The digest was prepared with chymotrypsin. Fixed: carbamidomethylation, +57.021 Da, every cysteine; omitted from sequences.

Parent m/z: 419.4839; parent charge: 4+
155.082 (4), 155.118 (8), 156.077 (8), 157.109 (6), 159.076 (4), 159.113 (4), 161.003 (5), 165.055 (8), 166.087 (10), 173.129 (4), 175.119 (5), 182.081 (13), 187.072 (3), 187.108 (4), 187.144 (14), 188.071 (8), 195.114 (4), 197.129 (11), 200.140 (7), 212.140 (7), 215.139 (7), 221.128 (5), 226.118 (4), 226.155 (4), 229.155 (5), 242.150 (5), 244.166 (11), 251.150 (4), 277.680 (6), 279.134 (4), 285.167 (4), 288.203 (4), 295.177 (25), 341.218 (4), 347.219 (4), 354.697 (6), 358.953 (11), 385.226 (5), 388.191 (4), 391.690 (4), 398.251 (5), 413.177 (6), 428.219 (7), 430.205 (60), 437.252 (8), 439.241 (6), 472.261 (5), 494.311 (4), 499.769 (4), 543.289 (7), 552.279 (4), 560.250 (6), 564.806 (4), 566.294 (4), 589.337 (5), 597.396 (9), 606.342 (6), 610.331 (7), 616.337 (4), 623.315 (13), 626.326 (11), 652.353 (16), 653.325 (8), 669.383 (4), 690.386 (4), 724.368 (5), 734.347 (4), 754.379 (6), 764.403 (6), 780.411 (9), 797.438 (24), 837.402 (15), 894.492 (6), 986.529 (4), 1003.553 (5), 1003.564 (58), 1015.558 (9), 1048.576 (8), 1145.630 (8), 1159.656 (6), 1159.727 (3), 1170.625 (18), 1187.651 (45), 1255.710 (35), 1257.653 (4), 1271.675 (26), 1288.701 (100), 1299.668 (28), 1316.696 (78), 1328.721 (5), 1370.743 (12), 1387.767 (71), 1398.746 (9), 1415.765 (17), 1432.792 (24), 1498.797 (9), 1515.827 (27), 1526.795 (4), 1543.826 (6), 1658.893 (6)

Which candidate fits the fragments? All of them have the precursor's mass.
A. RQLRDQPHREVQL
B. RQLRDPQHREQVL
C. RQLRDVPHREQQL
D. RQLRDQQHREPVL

RQLRDQPHREVQL, candidate A. Match counts for b and y ions: 10 for A, 8 for B, 6 for C and 6 for D.

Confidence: 99%
Assigned peaks: 285.167: b2, 398.251: b3, 277.680: b4 2+, 669.383: b5, 797.438: b6, 894.492: b7, 1187.651: b9, 1316.696: b10, 1415.765: b11, 1543.826: b12, 242.150: y2-H2O, 341.218: y3-H2O, 764.403: y6-NH3, 552.279: y9-H2O 2+, 652.353: b5-NH3, 780.411: b6-NH3, 439.241: b7-NH3 2+, 1170.625: b9-NH3, 1299.668: b10-NH3, 1398.746: b11-NH3, 1526.795: b12-NH3, 1159.656: a9, 1288.701: a10, 1387.767: a11, 1515.827: a12